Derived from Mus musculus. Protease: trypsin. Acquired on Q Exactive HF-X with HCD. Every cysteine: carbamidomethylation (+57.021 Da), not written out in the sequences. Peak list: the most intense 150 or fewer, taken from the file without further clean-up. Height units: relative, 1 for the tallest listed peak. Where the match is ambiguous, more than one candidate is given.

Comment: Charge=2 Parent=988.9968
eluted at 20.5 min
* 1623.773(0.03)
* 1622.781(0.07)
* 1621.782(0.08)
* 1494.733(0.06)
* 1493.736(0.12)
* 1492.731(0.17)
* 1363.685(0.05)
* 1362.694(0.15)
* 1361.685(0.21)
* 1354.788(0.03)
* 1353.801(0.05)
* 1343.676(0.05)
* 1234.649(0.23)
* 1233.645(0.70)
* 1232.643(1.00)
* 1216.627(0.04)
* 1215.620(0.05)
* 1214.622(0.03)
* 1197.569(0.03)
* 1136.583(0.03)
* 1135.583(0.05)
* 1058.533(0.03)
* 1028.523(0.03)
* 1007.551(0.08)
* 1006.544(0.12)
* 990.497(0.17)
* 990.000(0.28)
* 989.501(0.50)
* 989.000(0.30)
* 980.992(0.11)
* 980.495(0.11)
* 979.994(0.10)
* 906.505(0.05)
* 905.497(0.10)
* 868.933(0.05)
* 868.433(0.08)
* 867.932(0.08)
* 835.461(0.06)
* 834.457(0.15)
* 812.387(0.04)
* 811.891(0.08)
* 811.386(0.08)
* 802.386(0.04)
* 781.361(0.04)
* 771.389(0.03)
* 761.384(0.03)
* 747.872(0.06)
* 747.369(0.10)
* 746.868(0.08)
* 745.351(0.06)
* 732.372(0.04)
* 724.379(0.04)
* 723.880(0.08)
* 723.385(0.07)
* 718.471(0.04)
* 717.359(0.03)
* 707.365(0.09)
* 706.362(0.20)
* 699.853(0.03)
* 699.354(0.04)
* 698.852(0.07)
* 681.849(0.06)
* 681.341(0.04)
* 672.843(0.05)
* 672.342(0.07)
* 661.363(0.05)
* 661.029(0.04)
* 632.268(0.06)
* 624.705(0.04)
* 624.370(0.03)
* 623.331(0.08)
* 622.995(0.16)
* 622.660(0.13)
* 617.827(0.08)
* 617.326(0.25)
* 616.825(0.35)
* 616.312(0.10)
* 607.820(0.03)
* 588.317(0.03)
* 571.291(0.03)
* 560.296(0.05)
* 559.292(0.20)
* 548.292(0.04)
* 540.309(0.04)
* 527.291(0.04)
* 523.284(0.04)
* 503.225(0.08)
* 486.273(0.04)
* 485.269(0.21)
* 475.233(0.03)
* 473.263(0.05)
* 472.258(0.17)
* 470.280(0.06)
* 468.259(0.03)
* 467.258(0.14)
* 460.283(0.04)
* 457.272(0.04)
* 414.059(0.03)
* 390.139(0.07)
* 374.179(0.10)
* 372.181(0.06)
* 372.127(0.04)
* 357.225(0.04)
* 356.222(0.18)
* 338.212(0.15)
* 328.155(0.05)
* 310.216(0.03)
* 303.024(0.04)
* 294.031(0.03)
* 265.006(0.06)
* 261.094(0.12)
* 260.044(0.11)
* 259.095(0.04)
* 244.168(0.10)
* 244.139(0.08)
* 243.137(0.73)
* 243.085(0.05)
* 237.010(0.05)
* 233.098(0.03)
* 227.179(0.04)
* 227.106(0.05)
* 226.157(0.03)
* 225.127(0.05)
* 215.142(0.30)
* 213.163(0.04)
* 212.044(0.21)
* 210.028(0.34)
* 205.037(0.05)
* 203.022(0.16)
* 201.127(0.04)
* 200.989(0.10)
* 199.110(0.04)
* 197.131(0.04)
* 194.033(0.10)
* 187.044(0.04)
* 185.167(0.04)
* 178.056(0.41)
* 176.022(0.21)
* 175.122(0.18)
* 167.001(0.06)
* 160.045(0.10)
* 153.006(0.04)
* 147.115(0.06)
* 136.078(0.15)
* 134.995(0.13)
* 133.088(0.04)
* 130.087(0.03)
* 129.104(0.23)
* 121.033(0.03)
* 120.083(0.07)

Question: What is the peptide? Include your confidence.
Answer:
1) ELLEMEPETAKFSPAER (prob. 90%)

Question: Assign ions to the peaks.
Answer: 120.083 = imm. F | 175.122 = y1 | 199.110 = internal EP-CO | 215.142 = a2 | 225.127 = b2-H2O | 227.106 = internal EP | 227.179 = internal LL | 233.098 = internal EM-CO | 243.085 = internal EM-H2O | 243.137 = b2 | 244.139 = b2 M+1 | 261.094 = internal EM | 328.155 = internal PET | 338.212 = b3-H2O | 356.222 = b3 | 357.225 = b3 M+1 | 372.127 = internal EME-H2O | 374.179 = internal LEM | 390.139 = internal EME | 457.272 = a4 | 467.258 = b4-H2O | 468.259 = b4-H2O M+1 | 472.258 = y4 | 473.263 = y4 M+1 | 485.269 = b4 | 486.273 = b4 M+1 | 503.225 = internal LEME | 527.291 = internal PETAK | 559.292 = y5 | 560.296 = y5 M+1 | 588.317 = a5 | 607.820 = y11-H2O++ | 616.312 = b5 | 616.825 = y11++ | 617.326 = y11++ M+1 | 617.827 = y11++ M+2 | 672.342 = y12-H2O++ | 672.843 = y12-H2O++ M+1 | 681.341 = y12++ | 681.849 = y12++ M+1 | 706.362 = y6 | 707.365 = y6 M+1 | 717.359 = a6 | 745.351 = b6 | 746.868 = y13++ | 747.369 = y13++ M+1 | 747.872 = y13++ M+2 | 802.386 = y14-H2O++ | 811.386 = y14++ | 811.891 = y14++ M+1 | 812.387 = y14++ M+2 | 834.457 = y7 | 835.461 = y7 M+1 | 867.932 = y15++ | 868.433 = y15++ M+1 | 868.933 = y15++ M+2 | 905.497 = y8 | 906.505 = y8 M+1 | 979.994 = prec-H2O++ | 980.495 = prec-H2O++ M+1 | 980.992 = prec-H2O++ M+2 | 989.000 = prec++ | 989.501 = prec++ M+1 | 990.000 = prec++ M+2 | 990.497 = prec++ M+3 | 1006.544 = y9 | 1007.551 = y9 M+1 | 1135.583 = y10 | 1136.583 = y10 M+1 | 1214.622 = y11-H2O | 1215.620 = y11-NH3 | 1216.627 = y11-NH3 M+1 | 1232.643 = y11 | 1233.645 = y11 M+1 | 1234.649 = y11 M+2 | 1343.676 = y12-H2O | 1361.685 = y12 | 1362.694 = y12 M+1 | 1363.685 = y12 M+2 | 1492.731 = y13 | 1493.736 = y13 M+1 | 1494.733 = y13 M+2 | 1621.782 = y14 | 1622.781 = y14 M+1 | 1623.773 = y14 M+2